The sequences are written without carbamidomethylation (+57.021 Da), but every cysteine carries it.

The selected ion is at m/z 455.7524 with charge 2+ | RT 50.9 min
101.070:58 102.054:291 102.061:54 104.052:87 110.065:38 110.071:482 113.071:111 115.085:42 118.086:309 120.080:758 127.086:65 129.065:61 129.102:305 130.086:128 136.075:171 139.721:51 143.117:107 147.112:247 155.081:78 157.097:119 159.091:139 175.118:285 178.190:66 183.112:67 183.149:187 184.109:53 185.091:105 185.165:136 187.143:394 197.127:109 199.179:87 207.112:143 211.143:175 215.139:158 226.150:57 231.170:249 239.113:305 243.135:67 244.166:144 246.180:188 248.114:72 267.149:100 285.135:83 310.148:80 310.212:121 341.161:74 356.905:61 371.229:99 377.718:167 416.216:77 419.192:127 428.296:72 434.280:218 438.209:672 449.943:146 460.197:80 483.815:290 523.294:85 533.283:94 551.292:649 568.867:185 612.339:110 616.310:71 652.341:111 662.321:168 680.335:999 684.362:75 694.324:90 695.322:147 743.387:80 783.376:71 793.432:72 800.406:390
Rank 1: HTAQIEIV - 99%
Modifications: none
Elemental formula: C40H67N11O13
Calculated mass: 909.4920 Da
Bond coverage: 6 of 7
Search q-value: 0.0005
Measured neutral mass: 909.490 Da
Termini: one end was not made by the enzyme
Residues whose order the peaks leave open: H1-T2
Ion assignments: 118.086 is y1, 231.170 is y2, 239.113 is b2, 310.148 is b3, 438.209 is b4, 551.292 is b5, 680.335 is b6, 533.283 is b5-H2O, 662.321 is b6-H2O, 523.294 is a5, 652.341 is a6, 101.070 is Q immonium, 102.054 is E immonium, 110.071 is H immonium

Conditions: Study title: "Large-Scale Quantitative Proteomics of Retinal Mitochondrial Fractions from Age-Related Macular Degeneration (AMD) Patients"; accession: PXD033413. Sample origin: Homo sapiens. Protease: trypsin. Measurements were performed with Orbitrap Fusion Lumos as the instrument.